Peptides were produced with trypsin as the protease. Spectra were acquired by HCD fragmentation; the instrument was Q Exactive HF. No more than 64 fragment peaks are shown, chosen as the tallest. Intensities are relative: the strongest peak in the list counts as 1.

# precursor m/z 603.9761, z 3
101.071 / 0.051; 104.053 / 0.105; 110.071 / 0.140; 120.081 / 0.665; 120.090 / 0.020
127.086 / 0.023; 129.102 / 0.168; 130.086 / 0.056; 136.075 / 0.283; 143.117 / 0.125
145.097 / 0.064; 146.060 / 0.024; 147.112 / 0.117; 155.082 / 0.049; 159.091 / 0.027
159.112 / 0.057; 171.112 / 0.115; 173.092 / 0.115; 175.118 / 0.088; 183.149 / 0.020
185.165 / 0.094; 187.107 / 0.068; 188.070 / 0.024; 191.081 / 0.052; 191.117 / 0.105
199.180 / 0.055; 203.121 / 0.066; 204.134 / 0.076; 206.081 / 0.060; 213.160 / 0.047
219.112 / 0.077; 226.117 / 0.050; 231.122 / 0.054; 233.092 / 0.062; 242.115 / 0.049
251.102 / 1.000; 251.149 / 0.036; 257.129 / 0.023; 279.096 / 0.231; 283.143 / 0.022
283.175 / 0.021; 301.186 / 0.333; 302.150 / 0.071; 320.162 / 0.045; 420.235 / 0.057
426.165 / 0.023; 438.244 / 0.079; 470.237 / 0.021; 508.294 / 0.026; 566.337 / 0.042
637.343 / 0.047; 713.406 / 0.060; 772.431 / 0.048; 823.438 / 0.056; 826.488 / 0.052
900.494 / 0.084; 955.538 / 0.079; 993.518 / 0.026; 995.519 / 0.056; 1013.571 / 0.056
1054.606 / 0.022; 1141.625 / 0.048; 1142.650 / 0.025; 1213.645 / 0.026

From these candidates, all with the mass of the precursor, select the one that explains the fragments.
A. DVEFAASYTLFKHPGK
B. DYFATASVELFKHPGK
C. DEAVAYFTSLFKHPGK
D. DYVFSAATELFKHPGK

Option B, DYFATASVELFKHPGK. The b and y ions that match come to 7 for A, 12 for B, 7 for C and 9 for D.

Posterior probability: 99%
Annotation:
- H immonium, 110.071
- F immonium, 120.081
- PG-CO internal, 127.086
- y1-H2O, 129.102
- y1-NH3, 130.086
- Y immonium, 136.075
- AT-CO internal, 145.097
- y1, 147.112
- PG internal, 155.082
- AT internal, 173.092
- y2-NH3, 187.107
- FA-CO internal, 191.117
- y2, 204.134
- FA internal, 219.112
- a2, 251.102
- b2, 279.096
- y3-H2O, 283.175
- y3, 301.186
- FAT-H2O internal, 302.150
- FAT internal, 320.162
- y4-H2O, 420.235
- b3, 426.165
- y4, 438.244
- y5, 566.337
- y6, 713.406
- y7, 826.488
- y8, 955.538
- y9, 1054.606
- y10, 1141.625